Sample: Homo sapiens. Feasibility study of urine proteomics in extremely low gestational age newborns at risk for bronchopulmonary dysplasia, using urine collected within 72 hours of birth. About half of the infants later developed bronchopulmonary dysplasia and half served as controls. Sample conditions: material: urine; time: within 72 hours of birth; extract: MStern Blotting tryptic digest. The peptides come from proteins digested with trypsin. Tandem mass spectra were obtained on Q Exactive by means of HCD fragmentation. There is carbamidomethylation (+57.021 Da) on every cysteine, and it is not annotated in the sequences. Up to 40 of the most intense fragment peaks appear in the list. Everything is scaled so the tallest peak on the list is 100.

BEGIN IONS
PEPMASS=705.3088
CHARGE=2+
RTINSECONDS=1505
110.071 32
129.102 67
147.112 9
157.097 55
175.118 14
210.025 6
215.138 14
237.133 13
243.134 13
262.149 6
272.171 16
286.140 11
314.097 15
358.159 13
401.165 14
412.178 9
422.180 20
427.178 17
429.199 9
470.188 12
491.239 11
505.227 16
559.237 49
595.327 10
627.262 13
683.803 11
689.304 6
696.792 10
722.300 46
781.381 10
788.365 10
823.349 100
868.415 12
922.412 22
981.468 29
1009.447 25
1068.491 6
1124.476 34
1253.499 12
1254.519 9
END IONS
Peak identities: y1 at 175.118, y2 at 262.149, y3 at 422.180, y4 at 559.237, y5 at 722.300, y6 at 823.349, y6(2+) at 412.178, y7 at 922.412, y8 at 1009.447, y8(2+) at 505.227, y9 at 1124.476, y10(2+) at 627.262, b1 at 157.097, b2 at 286.140, b3 at 401.165, b4-H2O at 470.188, a1 at 129.102, parent-NH3(2+) at 696.792, imm H at 110.071
Proposed sequence: [Carbamyl]-LEDSVTYHCSR
Confidence in the match: 90%
Other candidates: -
Elemental formula: C57H88N18O22S
Calculated mass: 1408.6041 Da
Matched intensity: 69%
Bond coverage: 10 of 10
Neutral mass: 1408.603 Da